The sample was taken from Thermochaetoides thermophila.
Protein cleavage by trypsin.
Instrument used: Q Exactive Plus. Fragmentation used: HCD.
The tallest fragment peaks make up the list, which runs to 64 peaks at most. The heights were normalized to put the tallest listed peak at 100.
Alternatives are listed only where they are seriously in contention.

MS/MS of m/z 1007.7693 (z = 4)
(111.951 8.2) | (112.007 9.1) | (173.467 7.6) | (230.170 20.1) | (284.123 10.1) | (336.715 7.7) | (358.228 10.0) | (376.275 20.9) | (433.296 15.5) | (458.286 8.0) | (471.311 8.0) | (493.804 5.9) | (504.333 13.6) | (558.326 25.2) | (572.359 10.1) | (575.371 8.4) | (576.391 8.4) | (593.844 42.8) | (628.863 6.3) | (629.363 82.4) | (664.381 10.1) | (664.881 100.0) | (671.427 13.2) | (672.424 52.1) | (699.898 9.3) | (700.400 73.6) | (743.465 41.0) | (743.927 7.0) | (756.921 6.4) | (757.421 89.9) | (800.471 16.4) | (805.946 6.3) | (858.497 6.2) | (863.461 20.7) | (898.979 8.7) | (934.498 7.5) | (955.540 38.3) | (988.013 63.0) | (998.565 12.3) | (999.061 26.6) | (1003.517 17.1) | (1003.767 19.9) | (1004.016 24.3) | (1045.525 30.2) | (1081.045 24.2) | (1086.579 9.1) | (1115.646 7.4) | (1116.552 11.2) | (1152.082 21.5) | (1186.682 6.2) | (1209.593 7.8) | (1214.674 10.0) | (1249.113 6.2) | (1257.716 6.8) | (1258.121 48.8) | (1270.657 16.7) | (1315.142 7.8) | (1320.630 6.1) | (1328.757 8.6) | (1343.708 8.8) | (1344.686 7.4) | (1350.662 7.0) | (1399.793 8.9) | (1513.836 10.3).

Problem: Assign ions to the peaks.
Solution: 376.275 -> y_1 +K[TMT6plex], 433.296 -> y_2 +G, 504.333 -> y_3 +A, 575.371 -> y_4 +A, 672.424 -> y_5 +P, 336.715 -> y_5^2+, 743.465 -> y_6 +A, 955.540 -> y_8 +PD, 1086.579 -> y_9 +M, 988.013 -> y_15^2+, 1045.525 -> y_16^2+ +N[Deamidated], 1081.045 -> y_17^2+ +A, 1152.082 -> y_19^2+ +AA, 1209.593 -> y_20^2+ +D, 1258.121 -> y_21^2+ +P, 1315.142 -> y_22^2+ +N, 1350.662 -> y_23^2+ +A, 458.286 -> b_4^2+, 493.804 -> b_5^2+ +A, 1115.646 -> b_6 +E, 558.326 -> b_6^2+, 1186.682 -> b_7 +A, 593.844 -> b_7^2+, 1257.716 -> b_8 +A, 629.363 -> b_8^2+, 1328.757 -> b_9 +A, 664.881 -> b_9^2+, 1399.793 -> b_10 +A, 700.400 -> b_10^2+, 1513.836 -> b_11 +N, 757.421 -> b_11^2+, 805.946 -> b_12^2+ +P, 863.461 -> b_13^2+ +D, 898.979 -> b_14^2+ +A, 934.498 -> b_15^2+ +A, 1249.113 -> y_21-H2O^2+, 1003.517 -> precursor-NH3^4+, 284.123 -> internal-PDA, 230.170 -> cleaved tag, 1003.767 -> precursor-NH3^4+ isotope, 1004.016 -> precursor-NH3^4+ 2nd isotope

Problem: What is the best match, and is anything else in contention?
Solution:
* [TMT6plex]-AK[TMT6plex]QEAEAAAANPDAAAN[Deamidated]GTK[TMT6plex]DEEMPDAPAAGK[TMT6plex], 0.98

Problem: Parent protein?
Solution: Uncharacterized protein (CTHT_0029880, G0S8H3, Chaetomium thermophilum), residues 707 to 738.

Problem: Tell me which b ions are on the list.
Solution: b4, b5, b6, b7, b8, b9, b10, b11, b12, b13, b14 and b15.

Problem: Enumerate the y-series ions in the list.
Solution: y1, y2, y3, y4, y5, y6, y8, y9, y15, y16, y17, y19, y20, y21, y22 and y23.